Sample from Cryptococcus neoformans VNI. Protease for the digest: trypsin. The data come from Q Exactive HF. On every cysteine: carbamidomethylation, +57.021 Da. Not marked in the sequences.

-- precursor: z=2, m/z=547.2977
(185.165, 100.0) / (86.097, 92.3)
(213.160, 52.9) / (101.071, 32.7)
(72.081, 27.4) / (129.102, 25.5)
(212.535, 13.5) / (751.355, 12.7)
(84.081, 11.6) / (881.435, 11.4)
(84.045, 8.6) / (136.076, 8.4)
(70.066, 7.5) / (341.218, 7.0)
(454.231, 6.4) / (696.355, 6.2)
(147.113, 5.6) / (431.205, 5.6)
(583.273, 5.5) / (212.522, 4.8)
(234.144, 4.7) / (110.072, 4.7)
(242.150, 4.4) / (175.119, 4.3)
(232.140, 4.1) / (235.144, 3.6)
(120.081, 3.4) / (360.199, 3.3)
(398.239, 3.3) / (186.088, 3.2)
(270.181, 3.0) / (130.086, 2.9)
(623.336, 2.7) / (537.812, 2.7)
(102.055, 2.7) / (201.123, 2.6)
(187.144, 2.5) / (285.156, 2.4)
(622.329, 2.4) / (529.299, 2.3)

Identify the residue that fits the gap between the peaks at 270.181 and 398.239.
They sit 128.058 apart, and that matches glutamine (Q) (residue mass 128.059).

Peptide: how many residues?
Length: 10 residues.

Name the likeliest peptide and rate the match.
IVGQIEGYSK
Assignment confidence: high

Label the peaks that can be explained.
72.081: V immonium
84.045: E-H2O immonium
84.081: K-NH3 immonium
86.097: L/I immonium
101.071: Q immonium
102.055: E immonium
129.102: y1-H2O+
130.086: y1-NH3+
136.076: Y immonium
147.113: y1+
185.165: a2+
186.088: internal GQ
213.160: b2+
234.144: y2+
242.150: internal QI
270.181: b3+
285.156: internal VGQ
398.239: b4+
454.231: y4+
583.273: y5+
623.336: b6-NH3+
696.355: y6+
881.435: y8+